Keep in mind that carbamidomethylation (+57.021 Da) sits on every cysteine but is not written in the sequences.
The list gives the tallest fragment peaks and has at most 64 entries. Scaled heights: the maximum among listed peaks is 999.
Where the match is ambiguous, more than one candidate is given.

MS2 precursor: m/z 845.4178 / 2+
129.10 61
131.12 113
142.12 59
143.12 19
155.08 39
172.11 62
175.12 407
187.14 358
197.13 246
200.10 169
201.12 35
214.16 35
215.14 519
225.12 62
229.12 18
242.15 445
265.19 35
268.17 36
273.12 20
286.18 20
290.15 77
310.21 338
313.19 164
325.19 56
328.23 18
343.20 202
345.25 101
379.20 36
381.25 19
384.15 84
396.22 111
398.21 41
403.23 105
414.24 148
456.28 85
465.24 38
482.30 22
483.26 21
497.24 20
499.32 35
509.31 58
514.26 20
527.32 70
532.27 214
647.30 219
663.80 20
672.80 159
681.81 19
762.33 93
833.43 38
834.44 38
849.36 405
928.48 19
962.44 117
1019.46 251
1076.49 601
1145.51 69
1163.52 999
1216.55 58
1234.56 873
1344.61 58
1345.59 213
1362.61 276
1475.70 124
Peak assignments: y1 (175.12) | y2 (290.15) | y3 (403.23) | y4 (532.27) | y5 (647.30) | y6 (762.33) | y7 (849.36) | y8 (962.44) | y9 (1019.46) | y10 (1076.49) | y11 (1163.52) | y12 (1234.56) | y13 (1362.61) | y13^2 (681.81) | y14 (1475.70) | b2 (215.14) | b3 (328.23) | b4 (456.28) | b5 (527.32) | y2-NH3 (273.12) | y4-H2O (514.26) | y11-H2O (1145.51) | y12-H2O (1216.55) | y13-H2O (1344.61) | y13-NH3 (1345.59) | y13-H2O^2 (672.80) | b2-H2O (197.13) | b3-H2O (310.21) | b5-H2O (509.31) | a2 (187.14) | a5 (499.32) | int(QA-CO) (172.11) | int(QA) (200.10) | int(LS) (201.12) | int(IQ-CO) (214.16) | int(ID) (229.12) | int(IQ) (242.15) | int(IQA) (313.19) | int(TIQ-H2O) (325.19) | int(TIQ) (343.20) | int(TIQA) (414.24)
Peptide call: ITIQASGGLSDDEIDR, 0.99
Chemical formula: C69H116N20O29 | Calculated monoisotopic mass: 1688.8217 Da | Mass error: -0.4 ppm | Explained intensity: 89% | Bond coverage: 14 of 15 | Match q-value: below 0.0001 | From protein: Chaperone protein DnaK (dnaK, A1B4E9) | Protein positions: 495-510 | Order not shown by the fragments: I1-T2

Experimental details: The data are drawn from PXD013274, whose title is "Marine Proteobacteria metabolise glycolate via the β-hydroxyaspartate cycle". The sample analysed here came from Paracoccus denitrificans PD1222. Sample conditions: strain: PD1222; material: cells; time: mid-exponential phase; extract: SDS lysate, tryptic peptides (SP3). Protein digestion was performed with trypsin. Measurements were performed with Q Exactive as the instrument.